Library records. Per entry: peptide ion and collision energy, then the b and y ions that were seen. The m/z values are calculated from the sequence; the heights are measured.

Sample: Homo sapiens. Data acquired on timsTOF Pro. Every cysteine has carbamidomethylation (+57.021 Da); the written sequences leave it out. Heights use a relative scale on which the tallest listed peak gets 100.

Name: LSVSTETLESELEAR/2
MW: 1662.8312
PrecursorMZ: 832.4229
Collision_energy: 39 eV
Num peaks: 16
375.199 24 y3
387.224 5 b4
488.283 23 y4
617.314 15 b6
617.325 41 y5
704.357 60 y6
718.362 28 b7
831.446 28 b8
833.400 100 y7
946.484 25 y8
1047.520 37 b10
1047.532 38 y9
1176.563 21 b11
1176.574 28 y10
1277.622 30 y11
1364.654 14 y12

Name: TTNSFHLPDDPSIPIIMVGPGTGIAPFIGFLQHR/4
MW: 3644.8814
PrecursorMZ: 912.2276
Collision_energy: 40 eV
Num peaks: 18
593.330 47 y10++
613.278 71 b11++
656.794 79 b12++
713.336 59 b13++
757.417 7 y14++
761.862 100 b14++
801.389 59 b7
805.944 69 y15++
818.404 47 b15++
834.454 69 y16++
874.946 43 b16++
883.989 53 y17++
990.001 53 b18++
1006.051 55 y19++
1111.119 48 y21++
1114.616 42 y9
1128.496 62 b10
1425.664 46 b13

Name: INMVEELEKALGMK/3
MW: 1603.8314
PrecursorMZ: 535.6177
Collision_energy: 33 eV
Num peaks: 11
335.175 58 y3
448.259 61 y4
509.784 79 y9++
519.296 35 y5
574.305 67 y10++
623.839 100 y11++
647.391 42 y6
776.433 51 y7
889.518 42 y8
1018.560 63 y9
1147.603 9 y10

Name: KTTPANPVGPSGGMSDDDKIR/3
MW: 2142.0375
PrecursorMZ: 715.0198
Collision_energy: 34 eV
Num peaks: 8
307.169 100 b6++
613.330 74 b6
667.804 52 y13++
848.411 25 y7
866.473 37 b9
979.451 31 y8
1050.558 68 b11
1277.579 48 y12

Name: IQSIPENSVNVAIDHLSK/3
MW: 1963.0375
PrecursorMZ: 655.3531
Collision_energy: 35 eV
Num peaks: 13
242.150 9 b2
300.161 100 y5++
329.182 73 b3
484.288 88 y4
599.315 91 y5
668.361 54 b6
712.399 59 y6
761.897 88 y14++
783.436 62 y7
882.504 61 y8
968.505 76 b9
996.547 44 y9
1095.616 63 y10

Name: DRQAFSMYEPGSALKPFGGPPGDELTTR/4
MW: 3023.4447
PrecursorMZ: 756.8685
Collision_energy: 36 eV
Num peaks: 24
353.169 77 b6++
493.251 100 y9++
500.221 17 b8++
613.269 64 b10++
618.299 54 b5
619.341 39 y5
672.333 85 y13++
705.331 48 b6
734.368 29 y6
736.381 51 y14++
791.389 61 y7
828.441 52 y16++
836.372 72 b7
871.957 94 y17++
888.442 28 y8
900.468 51 y18++
948.994 89 y19++
985.495 18 y9
999.435 33 b8
1013.516 33 y20++
1042.516 27 y10
1099.538 55 y11
1128.478 28 b9
1343.659 26 y13

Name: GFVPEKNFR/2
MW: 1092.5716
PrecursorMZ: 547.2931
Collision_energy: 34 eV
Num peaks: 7
436.230 26 y3
530.261 15 b5
564.325 17 y4
693.368 33 y5
772.399 17 b7
790.421 100 y6
889.489 22 y7

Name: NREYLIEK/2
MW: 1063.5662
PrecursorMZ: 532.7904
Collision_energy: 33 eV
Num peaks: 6
271.151 44 b2
400.194 55 b3
563.257 100 b4
676.341 96 b5
789.425 50 b6
918.468 58 b7